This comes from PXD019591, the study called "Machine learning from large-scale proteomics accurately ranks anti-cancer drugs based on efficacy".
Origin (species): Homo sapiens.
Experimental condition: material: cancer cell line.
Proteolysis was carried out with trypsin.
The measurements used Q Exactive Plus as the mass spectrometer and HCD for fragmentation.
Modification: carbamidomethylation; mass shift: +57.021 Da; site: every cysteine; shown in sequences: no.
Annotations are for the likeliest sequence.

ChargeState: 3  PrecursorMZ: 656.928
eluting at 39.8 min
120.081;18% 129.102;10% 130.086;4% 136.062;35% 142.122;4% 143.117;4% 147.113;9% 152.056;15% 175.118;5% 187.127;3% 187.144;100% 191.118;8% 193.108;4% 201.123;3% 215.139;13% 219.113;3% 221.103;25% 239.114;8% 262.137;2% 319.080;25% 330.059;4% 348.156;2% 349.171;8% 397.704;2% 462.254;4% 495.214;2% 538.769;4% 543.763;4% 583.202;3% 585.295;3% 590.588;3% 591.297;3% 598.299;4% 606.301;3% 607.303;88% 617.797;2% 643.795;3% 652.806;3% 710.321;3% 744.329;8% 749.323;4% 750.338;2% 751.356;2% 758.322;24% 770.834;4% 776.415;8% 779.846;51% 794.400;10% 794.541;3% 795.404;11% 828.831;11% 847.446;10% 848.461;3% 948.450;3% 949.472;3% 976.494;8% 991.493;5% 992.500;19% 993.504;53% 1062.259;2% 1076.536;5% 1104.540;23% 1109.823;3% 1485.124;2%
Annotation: y1 (147.11) | y2 (262.14) | y3 (349.17) | y4 (462.25) | y5 (591.30) | y7 (776.42) | y8 (847.45) | y9 (976.49) | y11++ (617.80) | b2 (215.14) | y1-H2O (129.10) | y1-NH3 (130.09) | y15-H3PO4++ (828.83) | a2 (187.14)
Proposed sequence: TIAS[+79.9663]DS[+79.9663]EEEAGKELSDK
P(correct): 0.98
Modifications: phosphorylation on S4 and phosphorylation on S6 | Calculated monoisotopic mass: 1967.7650 Da | Matched intensity: 27% | Cleavages seen: 10 of 16 | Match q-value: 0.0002